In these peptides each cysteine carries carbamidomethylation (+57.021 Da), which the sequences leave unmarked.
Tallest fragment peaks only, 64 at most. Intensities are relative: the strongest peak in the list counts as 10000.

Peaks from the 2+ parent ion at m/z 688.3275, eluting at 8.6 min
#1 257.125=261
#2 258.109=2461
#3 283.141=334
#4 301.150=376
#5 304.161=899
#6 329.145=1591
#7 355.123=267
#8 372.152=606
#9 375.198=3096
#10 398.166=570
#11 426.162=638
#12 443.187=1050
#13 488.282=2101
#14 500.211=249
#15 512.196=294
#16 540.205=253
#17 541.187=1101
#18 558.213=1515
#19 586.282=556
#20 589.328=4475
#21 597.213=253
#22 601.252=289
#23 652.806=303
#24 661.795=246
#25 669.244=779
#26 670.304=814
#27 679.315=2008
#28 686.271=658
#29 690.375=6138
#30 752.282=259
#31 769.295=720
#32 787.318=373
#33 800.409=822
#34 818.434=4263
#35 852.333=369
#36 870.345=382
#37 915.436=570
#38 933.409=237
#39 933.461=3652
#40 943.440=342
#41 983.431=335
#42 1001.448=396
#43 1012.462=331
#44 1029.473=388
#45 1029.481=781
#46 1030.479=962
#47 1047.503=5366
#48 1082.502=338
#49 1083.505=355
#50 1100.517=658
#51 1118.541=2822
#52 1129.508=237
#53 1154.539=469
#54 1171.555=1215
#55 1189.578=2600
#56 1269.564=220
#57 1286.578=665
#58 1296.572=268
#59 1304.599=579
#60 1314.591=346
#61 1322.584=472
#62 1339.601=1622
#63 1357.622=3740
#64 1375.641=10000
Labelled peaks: 304.161 is y2 +ER, 375.198 is y3 +A, 488.282 is y4 +L, 589.328 is y5 +T, 690.375 is y6 +T, 818.434 is y7 +Q, 933.461 is y8 +D, 1047.503 is y9 +N, 1118.541 is y10 +A, 1189.578 is y11 +A, 1304.599 is y12 +D, 652.806 is y12 2+, 258.109 is b3 +ADA, 329.145 is b4 +A, 443.187 is b5 +N, 558.213 is b6 +D, 686.271 is b7 +Q, 787.318 is b8 +T, 1001.448 is b10 +TL, 1030.479 is y9-NH3, 586.282 is y11-H2O 2+, 426.162 is b5-NH3, 540.205 is b6-H2O, 541.187 is b6-NH3, 669.244 is b7-NH3, 301.150 is a4, 679.315 is parent-H2O 2+, 1375.641 is parent, 257.125 is internal AAN, 372.152 is internal DAAN
Suggested sequence: ADAANDQTTLAER [near certain]
Chemical formula: C54H90N18O24; Calculated mass: 1374.6375 Da; Precursor mass error: +2.1 ppm; Backbone bonds with an ion: 11 of 12; From protein: SSS sodium solute transporter superfamily (Amuc_0970, B2UQR7); Residues: 505-517; Observed mass: 1374.640 Da

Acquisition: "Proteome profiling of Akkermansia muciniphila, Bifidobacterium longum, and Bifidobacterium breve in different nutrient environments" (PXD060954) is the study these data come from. The sample was taken from Akkermansia muciniphila ATCC BAA-835. Digested with trypsin. Data were collected on timsTOF Pro.